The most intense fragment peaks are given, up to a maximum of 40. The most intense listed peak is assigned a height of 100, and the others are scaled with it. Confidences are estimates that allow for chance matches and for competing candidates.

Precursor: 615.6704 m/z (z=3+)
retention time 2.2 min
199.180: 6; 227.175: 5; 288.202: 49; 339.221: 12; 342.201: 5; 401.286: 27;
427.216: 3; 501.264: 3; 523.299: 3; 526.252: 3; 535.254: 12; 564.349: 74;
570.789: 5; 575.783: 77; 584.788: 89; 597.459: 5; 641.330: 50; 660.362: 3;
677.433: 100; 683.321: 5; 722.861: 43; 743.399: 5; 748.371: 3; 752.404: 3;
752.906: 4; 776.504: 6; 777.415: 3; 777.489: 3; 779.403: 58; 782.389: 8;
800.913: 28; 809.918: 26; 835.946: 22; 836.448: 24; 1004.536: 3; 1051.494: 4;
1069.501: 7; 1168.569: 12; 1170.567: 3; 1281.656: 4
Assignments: 288.202 -> y2, 401.286 -> y3, 564.349 -> y4, 677.433 -> y5, 339.221 -> y5^2, 776.504 -> y6, 752.404 -> y13^2, 809.918 -> y14^2, 227.175 -> b2, 342.201 -> b3, 683.321 -> b6, 782.389 -> b7, 1069.501 -> b10, 1168.569 -> b11, 1281.656 -> b12, 523.299 -> y9-H2O^2, 743.399 -> y13-H2O^2, 800.913 -> y14-H2O^2, 1051.494 -> b10-H2O, 199.180 -> a2, 752.906 -> y13^2 isotope
Top hit: LIDPDEVADTVLYLIR (prob. 99%)
Mods: none; Elemental formula: C84H137N19O27; Mass error: -2.0 ppm; Explained intensity: 49%; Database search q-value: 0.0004; Precursor neutral mass: 1843.989 Da; Residues the ladder does not order: P4-E6, A8-T10, I15-R16

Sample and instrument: Peptides were generated by digestion with trypsin. The spectra come from LTQ Orbitrap Velos, and fragmentation was by CID.